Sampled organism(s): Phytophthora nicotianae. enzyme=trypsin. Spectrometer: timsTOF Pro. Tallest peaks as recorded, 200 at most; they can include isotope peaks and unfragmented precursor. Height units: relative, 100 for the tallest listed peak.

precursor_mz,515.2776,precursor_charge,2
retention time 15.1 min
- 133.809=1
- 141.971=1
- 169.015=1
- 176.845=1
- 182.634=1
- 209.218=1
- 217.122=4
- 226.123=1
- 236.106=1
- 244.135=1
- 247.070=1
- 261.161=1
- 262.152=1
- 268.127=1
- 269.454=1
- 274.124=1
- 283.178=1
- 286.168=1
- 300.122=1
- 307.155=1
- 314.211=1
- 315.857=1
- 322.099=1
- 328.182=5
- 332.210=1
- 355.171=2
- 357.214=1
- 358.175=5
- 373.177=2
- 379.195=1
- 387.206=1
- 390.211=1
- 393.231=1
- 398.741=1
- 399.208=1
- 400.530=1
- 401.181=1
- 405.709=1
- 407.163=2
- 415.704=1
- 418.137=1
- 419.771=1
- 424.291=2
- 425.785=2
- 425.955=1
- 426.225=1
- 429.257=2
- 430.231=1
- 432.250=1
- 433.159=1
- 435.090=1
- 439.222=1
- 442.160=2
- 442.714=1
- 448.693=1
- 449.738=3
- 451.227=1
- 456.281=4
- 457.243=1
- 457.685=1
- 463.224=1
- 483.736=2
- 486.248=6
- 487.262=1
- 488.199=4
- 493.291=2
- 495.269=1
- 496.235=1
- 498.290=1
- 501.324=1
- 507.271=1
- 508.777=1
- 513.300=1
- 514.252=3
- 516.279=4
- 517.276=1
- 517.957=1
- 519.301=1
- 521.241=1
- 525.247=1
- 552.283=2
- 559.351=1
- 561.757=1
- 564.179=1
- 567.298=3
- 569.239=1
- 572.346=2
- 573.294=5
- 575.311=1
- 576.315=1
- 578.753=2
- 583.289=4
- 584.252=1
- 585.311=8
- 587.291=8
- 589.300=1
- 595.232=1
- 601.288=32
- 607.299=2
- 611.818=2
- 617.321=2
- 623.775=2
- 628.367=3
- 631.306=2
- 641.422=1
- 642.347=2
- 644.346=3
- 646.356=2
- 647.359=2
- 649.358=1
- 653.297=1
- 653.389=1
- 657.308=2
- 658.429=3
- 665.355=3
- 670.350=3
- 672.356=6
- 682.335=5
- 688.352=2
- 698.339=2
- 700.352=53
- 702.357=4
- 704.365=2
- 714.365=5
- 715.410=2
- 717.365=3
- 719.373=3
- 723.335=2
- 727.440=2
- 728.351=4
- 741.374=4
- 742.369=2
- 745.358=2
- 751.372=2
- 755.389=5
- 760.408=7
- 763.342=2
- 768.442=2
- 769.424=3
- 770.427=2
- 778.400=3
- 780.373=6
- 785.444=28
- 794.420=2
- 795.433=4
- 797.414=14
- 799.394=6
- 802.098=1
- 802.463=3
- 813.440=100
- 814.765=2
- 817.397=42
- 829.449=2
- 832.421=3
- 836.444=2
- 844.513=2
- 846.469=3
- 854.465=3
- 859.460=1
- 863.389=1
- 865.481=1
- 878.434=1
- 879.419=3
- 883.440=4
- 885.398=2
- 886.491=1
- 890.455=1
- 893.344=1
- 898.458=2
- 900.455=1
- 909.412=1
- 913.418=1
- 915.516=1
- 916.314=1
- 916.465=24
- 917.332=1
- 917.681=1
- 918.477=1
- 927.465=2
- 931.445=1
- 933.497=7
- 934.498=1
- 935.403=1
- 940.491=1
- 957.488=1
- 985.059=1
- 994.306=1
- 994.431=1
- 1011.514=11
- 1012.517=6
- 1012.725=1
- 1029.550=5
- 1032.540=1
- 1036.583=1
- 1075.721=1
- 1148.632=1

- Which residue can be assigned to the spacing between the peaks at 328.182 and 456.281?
  The residue mass of lysine (K) is 128.095, which matches the gap of 128.099.

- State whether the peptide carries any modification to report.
  No modifications to list.

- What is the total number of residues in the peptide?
  9 residues.

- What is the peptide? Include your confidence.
  IVDKEDLPT
Conf.: 0.99
Close rivals: none

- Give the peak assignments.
  813.440 [b7], 700.352 [b6], 817.397 [y7], 785.444 [a7], 916.465 [y8], 799.394 [y7-H2O], 672.356 [a6], 328.182 [b3], 682.335 [b6-H2O], 1029.550 [parent], 217.122 [y2], 488.199 [DKED internal], 456.281 [b4], 702.357 [y6], 795.433 [b7-H2O], 449.738 [y8-H2O^2], 898.458 [y8-H2O]

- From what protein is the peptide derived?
  Ribonuclease P/MRP protein subunit POP5 (AM587_10011549, A0A0W8DRQ2), residues 608 to 616 (other genes whose proteins hold it: 3).

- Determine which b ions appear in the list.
  b3, b4, b6 and b7.

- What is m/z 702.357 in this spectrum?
  Assignment for m/z 702.357: y6, i.e. the last 6 residues (KEDLPT), charge 1+.

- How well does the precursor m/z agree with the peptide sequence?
  Calculation gives m/z 515.2768, hence an error of +1.6 ppm.